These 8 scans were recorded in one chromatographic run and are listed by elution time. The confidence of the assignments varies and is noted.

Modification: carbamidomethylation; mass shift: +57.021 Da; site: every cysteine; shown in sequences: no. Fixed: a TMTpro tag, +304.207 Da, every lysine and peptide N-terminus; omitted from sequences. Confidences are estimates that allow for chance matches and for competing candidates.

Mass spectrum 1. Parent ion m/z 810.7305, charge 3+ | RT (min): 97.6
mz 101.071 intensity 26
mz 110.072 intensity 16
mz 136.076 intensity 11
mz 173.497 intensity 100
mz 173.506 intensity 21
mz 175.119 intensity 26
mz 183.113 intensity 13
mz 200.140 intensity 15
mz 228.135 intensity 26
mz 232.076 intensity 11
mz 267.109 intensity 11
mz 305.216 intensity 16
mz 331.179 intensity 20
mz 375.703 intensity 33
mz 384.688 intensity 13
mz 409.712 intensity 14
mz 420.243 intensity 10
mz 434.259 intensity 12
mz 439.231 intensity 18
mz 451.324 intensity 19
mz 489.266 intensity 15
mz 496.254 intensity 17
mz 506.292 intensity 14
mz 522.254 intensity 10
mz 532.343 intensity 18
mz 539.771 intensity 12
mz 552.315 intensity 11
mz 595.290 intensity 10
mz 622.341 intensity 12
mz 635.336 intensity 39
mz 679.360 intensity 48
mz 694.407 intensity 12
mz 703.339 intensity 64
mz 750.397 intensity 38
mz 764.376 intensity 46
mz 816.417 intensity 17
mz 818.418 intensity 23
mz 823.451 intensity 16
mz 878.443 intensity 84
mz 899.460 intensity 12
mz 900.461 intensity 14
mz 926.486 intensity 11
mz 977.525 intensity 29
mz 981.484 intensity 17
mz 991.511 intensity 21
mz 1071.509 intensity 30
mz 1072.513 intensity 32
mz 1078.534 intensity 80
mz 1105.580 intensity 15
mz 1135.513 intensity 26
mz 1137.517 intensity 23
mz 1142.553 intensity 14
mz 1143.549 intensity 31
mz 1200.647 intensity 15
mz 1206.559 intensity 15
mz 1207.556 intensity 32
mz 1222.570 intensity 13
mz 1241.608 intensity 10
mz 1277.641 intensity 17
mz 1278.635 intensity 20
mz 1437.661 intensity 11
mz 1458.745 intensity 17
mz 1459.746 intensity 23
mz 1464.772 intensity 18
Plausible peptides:
1. GGSEENLCAQPYHEIYTR with an M+2 precursor [fairly confident]
Theoretical neutral mass: 2427.1450 Da
Bond coverage: 12 of 17
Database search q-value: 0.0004
Protein match: Lymphocyte antigen 75 (Ly75, Q60767)
Observed mass: 2429.170 Da (M+2 peak)
Peak identities:
101.071,imm. Q
110.072,imm. H
136.076,imm. Y
175.119,y1
305.216,whole tag
409.712,y6++
439.231,y3
506.292,b3
539.771,y8++
552.315,y4
595.290,y9-NH3++
635.336,b4
764.376,b5
818.418,y6
981.484,y7
991.511,b7
1078.534,y8
1222.570,b9
1277.641,y10
1278.635,y10 isotope
1437.661,y11

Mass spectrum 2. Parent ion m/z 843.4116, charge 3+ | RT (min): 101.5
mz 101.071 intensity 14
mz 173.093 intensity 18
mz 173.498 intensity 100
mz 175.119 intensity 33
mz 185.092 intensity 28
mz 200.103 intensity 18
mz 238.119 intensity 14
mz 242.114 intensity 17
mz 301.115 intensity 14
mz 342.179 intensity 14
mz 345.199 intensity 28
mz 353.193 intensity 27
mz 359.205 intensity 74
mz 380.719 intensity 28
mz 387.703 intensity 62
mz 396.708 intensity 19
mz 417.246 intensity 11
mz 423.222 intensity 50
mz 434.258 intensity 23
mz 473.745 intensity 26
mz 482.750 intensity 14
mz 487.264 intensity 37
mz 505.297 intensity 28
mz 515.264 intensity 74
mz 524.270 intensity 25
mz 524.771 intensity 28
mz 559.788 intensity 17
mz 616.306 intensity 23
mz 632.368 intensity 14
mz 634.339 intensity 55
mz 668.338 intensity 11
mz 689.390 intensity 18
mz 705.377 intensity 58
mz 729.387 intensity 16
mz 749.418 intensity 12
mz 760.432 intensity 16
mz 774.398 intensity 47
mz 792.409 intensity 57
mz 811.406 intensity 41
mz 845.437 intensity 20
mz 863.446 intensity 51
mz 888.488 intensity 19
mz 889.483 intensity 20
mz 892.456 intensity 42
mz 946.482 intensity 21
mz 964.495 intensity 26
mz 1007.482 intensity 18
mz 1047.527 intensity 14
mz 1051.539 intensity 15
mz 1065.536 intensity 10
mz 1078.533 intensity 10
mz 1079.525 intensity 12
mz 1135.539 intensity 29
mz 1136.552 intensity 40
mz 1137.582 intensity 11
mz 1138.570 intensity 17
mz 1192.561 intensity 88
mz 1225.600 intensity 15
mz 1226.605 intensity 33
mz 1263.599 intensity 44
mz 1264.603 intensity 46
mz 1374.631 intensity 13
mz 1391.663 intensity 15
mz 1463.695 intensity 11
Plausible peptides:
1. EAEASATTAQAGGADYLEQPSR with an M+1 precursor [confident]
Theoretical neutral mass: 2526.2159 Da
Bond coverage: 19 of 21
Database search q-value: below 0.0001
Protein match: Ubiquitin carboxyl-terminal hydrolase 25 (Usp25, P57080)
Observed mass: 2527.213 Da (M+1 peak)
Peak identities:
101.071,imm. Q
173.093,internal AT
175.119,y1
185.092,internal PS
200.103,internal AQ
301.115,internal GGAD
342.179,y3-NH3
359.205,y3
434.258,b1
487.264,y4
505.297,b2
616.306,y5
634.339,b3
705.377,b4
729.387,y6
774.398,b5-H2O
792.409,b5
845.437,b6-H2O
863.446,b6
892.456,y7
946.482,b7-H2O
964.495,b7
1007.482,y8
1047.527,b8-H2O
1065.536,b8
1135.539,y10
1136.552,y10 isotope
1192.561,y11
1263.599,y12
1264.603,y12 isotope
1374.631,y13-NH3
1391.663,y13

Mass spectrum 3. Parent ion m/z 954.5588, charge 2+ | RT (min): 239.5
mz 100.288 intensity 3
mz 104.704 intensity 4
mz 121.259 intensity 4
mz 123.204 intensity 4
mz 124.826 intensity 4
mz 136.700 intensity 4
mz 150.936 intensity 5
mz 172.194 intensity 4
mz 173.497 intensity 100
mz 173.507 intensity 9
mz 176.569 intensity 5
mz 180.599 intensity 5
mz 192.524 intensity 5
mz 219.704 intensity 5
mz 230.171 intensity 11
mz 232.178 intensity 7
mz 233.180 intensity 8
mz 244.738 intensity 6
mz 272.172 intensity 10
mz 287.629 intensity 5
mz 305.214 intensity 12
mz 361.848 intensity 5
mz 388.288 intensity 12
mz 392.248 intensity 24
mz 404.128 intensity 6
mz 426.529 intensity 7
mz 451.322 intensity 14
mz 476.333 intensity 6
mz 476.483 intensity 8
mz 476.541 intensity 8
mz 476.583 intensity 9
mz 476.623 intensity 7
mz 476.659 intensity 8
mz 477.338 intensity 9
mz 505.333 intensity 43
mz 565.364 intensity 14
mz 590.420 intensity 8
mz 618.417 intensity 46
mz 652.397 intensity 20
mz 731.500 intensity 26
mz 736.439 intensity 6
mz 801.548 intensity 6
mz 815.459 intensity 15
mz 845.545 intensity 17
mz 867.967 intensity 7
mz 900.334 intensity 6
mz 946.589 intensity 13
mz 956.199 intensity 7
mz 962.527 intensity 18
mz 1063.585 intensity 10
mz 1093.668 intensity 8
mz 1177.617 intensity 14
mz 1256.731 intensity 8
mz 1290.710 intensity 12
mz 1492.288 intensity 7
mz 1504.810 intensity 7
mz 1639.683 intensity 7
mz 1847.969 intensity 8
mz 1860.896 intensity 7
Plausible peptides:
1. SLIINTFYSNK [confident]
Theoretical neutral mass: 1907.1013 Da
Bond coverage: 10 of 10
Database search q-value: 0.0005
Observed mass: 1907.103 Da
Termini: one end was not made by the enzyme
Peak identities:
305.214,whole tag
392.248,b1
451.322,y1
477.338,a2
505.333,b2
565.364,y2
590.420,a3
618.417,b3
652.397,y3
731.500,b4
815.459,y4
845.545,b5
946.589,b6
962.527,y5
1063.585,y6
1093.668,b7
1177.617,y7
1256.731,b8
1290.710,y8

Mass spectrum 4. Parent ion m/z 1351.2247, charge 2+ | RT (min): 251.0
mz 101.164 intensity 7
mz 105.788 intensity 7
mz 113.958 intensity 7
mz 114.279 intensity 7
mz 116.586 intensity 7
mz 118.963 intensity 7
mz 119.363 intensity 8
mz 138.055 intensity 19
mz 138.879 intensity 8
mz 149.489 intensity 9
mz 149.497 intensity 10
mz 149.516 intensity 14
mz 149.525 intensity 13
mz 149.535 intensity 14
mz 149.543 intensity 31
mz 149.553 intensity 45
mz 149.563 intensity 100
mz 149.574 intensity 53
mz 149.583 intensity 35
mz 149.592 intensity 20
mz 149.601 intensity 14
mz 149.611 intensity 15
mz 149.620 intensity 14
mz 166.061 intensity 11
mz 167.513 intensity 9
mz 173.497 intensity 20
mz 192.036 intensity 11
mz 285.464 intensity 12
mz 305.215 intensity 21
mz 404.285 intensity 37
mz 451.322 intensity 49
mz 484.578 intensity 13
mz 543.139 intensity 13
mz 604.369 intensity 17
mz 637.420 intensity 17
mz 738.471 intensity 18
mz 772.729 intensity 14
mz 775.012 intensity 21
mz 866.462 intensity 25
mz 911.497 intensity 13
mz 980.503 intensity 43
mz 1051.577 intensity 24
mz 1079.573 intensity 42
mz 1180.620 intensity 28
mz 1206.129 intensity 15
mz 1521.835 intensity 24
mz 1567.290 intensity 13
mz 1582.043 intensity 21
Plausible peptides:
1. VAEFN(+0.98)NVTPLSEEEVTSVK [fairly confident]
Theoretical neutral mass: 2700.4355 Da
Bond coverage: 9 of 18
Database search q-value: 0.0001
Protein match: Microtubule-associated protein 4 (Map4, P27546)
Observed mass: 2700.435 Da
Peak identities:
305.215,whole tag
404.285,b1
451.322,y1
604.369,b3
637.420,y3
738.471,y4
866.462,b5
980.503,b6
1051.577,a7
1079.573,b7
1180.620,b8
1521.835,y11

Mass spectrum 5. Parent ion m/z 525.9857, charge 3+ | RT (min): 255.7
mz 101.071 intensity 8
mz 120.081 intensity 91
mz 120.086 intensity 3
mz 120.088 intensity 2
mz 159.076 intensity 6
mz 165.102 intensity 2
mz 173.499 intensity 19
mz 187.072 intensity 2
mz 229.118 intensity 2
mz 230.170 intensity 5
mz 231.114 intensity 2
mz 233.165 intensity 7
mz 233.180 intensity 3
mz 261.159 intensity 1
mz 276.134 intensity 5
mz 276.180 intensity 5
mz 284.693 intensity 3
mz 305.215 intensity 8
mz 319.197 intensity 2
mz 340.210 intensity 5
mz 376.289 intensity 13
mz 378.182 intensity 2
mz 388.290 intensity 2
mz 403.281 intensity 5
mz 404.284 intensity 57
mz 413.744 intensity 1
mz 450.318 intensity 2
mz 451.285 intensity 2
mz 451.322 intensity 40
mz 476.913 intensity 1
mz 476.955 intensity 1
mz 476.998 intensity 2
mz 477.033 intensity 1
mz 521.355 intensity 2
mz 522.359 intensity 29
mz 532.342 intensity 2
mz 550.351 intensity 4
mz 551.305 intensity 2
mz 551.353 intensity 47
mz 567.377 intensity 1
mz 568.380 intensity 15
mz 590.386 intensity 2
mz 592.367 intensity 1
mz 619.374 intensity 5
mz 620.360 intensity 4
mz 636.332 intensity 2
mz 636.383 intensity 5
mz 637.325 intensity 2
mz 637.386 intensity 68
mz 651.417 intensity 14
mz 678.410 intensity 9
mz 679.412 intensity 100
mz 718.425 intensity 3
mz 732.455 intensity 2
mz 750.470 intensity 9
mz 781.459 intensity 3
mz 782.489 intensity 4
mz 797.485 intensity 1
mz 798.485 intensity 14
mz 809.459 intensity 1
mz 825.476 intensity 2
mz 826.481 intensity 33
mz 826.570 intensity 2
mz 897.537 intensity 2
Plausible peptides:
1. VFQFLN(+0.98)AK [confident]
Theoretical neutral mass: 1574.9318 Da
Bond coverage: 7 of 7
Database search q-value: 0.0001
Protein match: Large ribosomal subunit protein eL24 (Rpl24, Q8BP67)
Observed mass: 1574.935 Da
Peak identities:
101.071,imm. Q
120.081,imm. F
159.076,internal N(+0.98)A-CO
187.072,internal N(+0.98)A
229.118,internal LN(+0.98)
233.165,internal FL-CO
261.159,internal FL
276.134,internal FQ
305.215,whole tag
319.197,y3++
376.289,a1
404.284,b1
451.322,y1
522.359,y2
551.353,b2
619.374,y3-H2O
620.360,y3-NH3
637.386,y3
651.417,a3
679.412,b3
732.455,y4-H2O
750.470,y4
798.485,a4
809.459,b4-NH3
826.481,b4
897.537,y5

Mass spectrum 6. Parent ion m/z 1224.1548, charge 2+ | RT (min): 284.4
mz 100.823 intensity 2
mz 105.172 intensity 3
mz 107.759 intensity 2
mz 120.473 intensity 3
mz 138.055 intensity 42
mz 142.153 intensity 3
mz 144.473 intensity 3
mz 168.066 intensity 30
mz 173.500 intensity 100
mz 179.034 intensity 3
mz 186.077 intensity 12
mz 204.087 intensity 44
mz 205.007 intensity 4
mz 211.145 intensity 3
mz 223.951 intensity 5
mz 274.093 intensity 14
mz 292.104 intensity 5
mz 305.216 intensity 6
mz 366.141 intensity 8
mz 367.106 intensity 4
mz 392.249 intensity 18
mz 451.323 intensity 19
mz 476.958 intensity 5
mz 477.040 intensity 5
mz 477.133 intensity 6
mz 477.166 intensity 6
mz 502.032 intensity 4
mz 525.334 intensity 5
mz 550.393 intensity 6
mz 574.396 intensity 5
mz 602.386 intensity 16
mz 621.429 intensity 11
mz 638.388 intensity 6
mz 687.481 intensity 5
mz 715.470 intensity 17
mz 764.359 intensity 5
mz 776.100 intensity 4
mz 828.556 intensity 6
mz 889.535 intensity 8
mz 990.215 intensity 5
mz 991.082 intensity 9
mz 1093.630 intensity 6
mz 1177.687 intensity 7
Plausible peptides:
1. SPLIIFSDCNMENAVK with an M+1 precursor [confident]
Theoretical neutral mass: 2445.2893 Da
Bond coverage: 8 of 15
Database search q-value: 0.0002
Protein match: 4-trimethylaminobutyraldehyde dehydrogenase (Aldh9a1, Q9JLJ2)
Observed mass: 2446.295 Da (M+1 peak)
Peak identities:
305.216,whole tag
392.249,b1
451.323,y1
550.393,y2
574.396,a3
602.386,b3
621.429,y3
687.481,a4
715.470,b4
828.556,b5
1177.687,b8

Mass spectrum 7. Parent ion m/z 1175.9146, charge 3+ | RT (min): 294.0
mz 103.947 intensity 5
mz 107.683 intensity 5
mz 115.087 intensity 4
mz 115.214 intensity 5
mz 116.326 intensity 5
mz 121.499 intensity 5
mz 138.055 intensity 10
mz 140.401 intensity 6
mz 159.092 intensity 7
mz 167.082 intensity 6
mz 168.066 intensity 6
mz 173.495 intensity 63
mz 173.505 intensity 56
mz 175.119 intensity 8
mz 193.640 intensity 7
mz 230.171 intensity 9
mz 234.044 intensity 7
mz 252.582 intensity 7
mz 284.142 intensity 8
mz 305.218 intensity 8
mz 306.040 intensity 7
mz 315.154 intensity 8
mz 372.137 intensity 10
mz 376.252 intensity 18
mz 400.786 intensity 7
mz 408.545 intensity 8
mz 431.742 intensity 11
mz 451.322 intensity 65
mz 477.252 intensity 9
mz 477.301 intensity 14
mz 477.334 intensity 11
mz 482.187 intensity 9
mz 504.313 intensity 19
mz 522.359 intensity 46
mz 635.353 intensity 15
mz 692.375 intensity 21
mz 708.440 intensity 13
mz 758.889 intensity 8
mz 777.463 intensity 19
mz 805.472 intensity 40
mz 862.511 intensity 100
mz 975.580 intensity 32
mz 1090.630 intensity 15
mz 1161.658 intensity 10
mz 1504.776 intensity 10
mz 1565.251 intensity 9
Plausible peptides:
1. AQMGIGLGSENAAGPCNWDEADIGPWAK with an M+2 precursor [leaning]
2. AQMGIGLGSENAAGPCN(+0.98)WDEADIGPWAK with an M+1 precursor [doubtful]
Protein match: Melanoma-associated antigen D1 (Maged2, Q9ER67)
Observed mass: 3524.722 Da (M+2 peak)
Peak identities, assuming the first:
159.092,imm. W
284.142,internal PW
305.218,whole tag
372.137,internal PCN
376.252,b1
451.322,y1
504.313,b2
522.359,y2
635.353,b3
692.375,b4
708.440,y3
777.463,a5
805.472,b5
862.511,y5
975.580,b7
1090.630,y7
1161.658,y8
1504.776,b13

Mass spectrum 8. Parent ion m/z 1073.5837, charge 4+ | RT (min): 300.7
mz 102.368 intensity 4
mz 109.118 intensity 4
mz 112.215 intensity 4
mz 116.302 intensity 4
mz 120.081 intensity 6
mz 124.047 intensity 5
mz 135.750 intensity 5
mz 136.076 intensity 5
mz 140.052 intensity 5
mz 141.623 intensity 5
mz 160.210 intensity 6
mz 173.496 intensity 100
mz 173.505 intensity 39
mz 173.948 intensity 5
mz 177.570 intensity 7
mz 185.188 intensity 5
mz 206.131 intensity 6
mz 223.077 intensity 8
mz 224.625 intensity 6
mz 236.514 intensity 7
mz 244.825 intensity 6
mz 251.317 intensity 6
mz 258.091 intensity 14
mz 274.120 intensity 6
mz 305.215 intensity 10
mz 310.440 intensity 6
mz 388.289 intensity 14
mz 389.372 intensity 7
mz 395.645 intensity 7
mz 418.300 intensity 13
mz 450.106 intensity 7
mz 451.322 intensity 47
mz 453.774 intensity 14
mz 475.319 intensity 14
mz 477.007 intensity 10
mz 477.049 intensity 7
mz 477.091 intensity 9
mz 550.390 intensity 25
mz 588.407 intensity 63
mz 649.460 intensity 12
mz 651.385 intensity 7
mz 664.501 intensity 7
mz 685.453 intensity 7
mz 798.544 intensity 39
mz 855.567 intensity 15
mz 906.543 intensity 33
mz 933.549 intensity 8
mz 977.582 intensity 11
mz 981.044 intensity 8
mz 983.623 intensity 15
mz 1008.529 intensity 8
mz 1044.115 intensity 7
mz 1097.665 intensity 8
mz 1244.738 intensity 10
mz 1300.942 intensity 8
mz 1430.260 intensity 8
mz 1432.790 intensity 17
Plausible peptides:
1. LGLPIGQGGFGCIYLADTNSSKPVGSDAPCVVK with an M+1 precursor [leaning]
2. LGLPIGQGGFGCIYLADTN(+0.98)SSKPVGSDAPCVVK [doubtful]
Protein match: Serine/threonine-protein kinase VRK1 (Vrk1, Q80X41)
Observed mass: 4290.306 Da (M+1 peak)
Peak identities, assuming the first:
120.081,imm. F
136.076,imm. Y
258.091,internal PC
305.215,whole tag
418.300,b1
451.322,y1
453.774,y5++
475.319,b2
550.390,y2
588.407,b3
649.460,y3
651.385,y13+++
685.453,b4
798.544,b5
855.567,b6
906.543,y5
977.582,y6
983.623,b7
1097.665,b9
1244.738,b10
1432.790,y11

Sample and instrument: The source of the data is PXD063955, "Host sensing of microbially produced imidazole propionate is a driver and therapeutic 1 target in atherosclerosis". Sample organism: Mus musculus. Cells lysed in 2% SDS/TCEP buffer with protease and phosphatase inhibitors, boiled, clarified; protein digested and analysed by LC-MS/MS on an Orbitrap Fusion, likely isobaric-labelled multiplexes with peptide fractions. The digesting enzyme was trypsin. For these measurements the instrument was Orbitrap Fusion and fragmentation was done by HCD.